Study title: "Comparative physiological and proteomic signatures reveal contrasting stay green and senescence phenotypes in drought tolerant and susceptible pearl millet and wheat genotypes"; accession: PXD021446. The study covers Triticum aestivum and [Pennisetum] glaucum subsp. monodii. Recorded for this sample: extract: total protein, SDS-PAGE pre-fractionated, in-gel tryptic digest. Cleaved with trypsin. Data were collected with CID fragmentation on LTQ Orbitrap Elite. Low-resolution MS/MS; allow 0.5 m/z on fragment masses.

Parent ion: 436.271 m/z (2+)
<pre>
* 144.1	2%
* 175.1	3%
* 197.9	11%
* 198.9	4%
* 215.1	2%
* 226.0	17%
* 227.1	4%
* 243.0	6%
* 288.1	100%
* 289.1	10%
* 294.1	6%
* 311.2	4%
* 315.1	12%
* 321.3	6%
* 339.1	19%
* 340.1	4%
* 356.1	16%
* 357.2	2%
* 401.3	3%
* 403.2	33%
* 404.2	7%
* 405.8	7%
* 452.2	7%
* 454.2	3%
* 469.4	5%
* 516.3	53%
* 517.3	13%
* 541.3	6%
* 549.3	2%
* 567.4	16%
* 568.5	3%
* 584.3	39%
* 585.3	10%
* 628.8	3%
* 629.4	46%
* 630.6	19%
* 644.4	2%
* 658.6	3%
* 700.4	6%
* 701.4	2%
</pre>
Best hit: K(+43.01)ALIDIR [0.90]
Modified residues: carbamylation on K1
Theoretical neutral mass: 870.5287 Da
Cleavages seen: 6 of 6
Neutral mass: 870.527 Da
Residues the ladder does not order: none
Ion assignments: 175.1 = y_1 | 288.1 = y_2 | 403.2 = y_3 | 516.3 = y_4 | 629.4 = y_5 | 315.1 = y_5^2+ | 700.4 = y_6 | 243.0 = b_2 | 356.1 = b_3 | 469.4 = b_4 | 584.3 = b_5 | 226.0 = b_2-NH3 | 339.1 = b_3-NH3 | 452.2 = b_4-NH3 | 567.4 = b_5-NH3 | 144.1 = a_1 | 215.1 = a_2 | 357.2 = b_3 M+1 | 404.2 = y_3 M+1 | 517.3 = y_4 M+1 | 568.5 = b_5-NH3 M+1 | 585.3 = b_5 M+1 | 630.6 = y_5 M+1 | 701.4 = y_6 M+1